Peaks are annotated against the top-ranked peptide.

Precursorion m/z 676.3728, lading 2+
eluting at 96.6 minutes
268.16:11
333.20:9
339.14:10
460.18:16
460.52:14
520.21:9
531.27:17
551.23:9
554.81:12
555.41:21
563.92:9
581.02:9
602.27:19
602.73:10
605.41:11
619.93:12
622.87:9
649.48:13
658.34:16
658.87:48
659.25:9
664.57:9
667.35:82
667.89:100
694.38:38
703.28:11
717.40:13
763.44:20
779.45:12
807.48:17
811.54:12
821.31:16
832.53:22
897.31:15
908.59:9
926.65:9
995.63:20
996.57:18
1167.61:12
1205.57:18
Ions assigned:
268.16	b3-H2O
339.14	b4-H2O
460.18	y4
520.21	b5
531.27	y5
602.27	y6
649.48	b6
667.35	parent-H2O^2
703.28	y7
821.31	b8
832.53	y8
995.63	y9
1167.61	y11
1205.57	b12
Top hit: ALTAYETAASLLK
How sure: 99%
Elemental formula: C61H102N14O20; Precursor error: -6.2 ppm; Bonds covered: 8 of 12; Source protein: RNA polymerase-associated protein CTR9 homolog (AB1Y20_005386, A0AB34J452); Location: 440-452; Neutral mass: 1350.731 Da; Order not shown by the fragments: A1-L2, T3-A4, S10-L12

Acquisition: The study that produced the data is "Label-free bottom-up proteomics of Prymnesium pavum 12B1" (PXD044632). Derived from Prymnesium parvum. Conditions of this sample: strain: 12B1; material: lyophilized cell pellet; extract: tryptic peptides (urea/SDS lysate). Cleaved with trypsin. MS2 spectra: CID, acquired on Orbitrap Fusion. Fragment m/z values are accurate only to about 0.5.